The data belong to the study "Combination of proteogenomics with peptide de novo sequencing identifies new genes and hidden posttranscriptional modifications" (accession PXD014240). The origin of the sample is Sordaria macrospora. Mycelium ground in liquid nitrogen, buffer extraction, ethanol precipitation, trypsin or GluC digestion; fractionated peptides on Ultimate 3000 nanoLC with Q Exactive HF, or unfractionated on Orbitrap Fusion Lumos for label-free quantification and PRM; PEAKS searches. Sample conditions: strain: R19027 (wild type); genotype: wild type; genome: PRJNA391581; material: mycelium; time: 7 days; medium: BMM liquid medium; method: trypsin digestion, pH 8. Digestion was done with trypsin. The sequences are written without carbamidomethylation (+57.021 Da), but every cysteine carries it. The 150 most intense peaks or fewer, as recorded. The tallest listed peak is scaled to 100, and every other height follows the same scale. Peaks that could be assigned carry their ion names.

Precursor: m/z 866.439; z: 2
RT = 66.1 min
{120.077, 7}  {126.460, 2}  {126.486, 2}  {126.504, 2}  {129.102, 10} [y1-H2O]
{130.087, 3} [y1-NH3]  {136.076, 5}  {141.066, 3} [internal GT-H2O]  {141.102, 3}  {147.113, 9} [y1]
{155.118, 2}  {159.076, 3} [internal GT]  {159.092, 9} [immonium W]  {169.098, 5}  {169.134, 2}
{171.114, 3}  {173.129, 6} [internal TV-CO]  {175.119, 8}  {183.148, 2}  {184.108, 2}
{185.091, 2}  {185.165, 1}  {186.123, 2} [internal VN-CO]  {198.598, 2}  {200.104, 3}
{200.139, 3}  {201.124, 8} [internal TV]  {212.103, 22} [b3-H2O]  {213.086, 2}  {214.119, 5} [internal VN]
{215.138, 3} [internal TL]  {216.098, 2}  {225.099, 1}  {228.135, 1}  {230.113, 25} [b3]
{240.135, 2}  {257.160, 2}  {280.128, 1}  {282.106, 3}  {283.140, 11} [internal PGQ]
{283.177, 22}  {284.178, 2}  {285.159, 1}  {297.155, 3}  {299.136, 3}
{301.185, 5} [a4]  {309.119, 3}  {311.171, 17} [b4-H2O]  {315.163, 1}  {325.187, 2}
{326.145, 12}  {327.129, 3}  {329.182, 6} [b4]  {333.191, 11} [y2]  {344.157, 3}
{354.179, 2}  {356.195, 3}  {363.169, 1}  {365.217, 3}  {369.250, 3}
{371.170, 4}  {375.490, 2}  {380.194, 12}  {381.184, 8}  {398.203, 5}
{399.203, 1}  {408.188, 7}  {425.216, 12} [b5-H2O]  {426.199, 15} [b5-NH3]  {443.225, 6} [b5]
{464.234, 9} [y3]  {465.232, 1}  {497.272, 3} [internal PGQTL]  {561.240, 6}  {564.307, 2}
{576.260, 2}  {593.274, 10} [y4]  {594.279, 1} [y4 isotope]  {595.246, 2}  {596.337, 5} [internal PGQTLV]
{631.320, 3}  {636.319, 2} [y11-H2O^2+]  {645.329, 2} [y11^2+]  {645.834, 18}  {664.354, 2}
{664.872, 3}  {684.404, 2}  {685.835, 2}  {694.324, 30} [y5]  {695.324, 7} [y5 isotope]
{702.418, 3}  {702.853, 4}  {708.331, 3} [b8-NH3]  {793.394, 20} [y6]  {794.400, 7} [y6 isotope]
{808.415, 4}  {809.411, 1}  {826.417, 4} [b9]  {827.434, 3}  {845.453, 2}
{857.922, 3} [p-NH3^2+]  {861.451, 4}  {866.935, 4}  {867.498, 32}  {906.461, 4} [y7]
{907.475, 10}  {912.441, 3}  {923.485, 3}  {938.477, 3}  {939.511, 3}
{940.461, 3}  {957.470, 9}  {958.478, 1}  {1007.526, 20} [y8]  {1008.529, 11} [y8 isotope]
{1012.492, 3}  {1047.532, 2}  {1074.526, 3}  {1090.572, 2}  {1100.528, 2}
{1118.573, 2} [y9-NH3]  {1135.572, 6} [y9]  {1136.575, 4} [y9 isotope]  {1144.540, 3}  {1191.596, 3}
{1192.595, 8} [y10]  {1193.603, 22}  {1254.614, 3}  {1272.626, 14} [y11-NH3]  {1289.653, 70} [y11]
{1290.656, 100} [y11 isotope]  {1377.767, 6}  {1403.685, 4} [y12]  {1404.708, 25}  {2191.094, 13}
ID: AGTVNPGQTLVTEMWK, confident
Modified residues: none
Monoisotopic mass: 1730.8662 Da
Matched intensity: 58%
Cleavages seen: 13 of 15
Protein's organism: Sordaria macrospora
Cleavage: one end was not made by the enzyme
Residues whose order the peaks leave open: A1-T3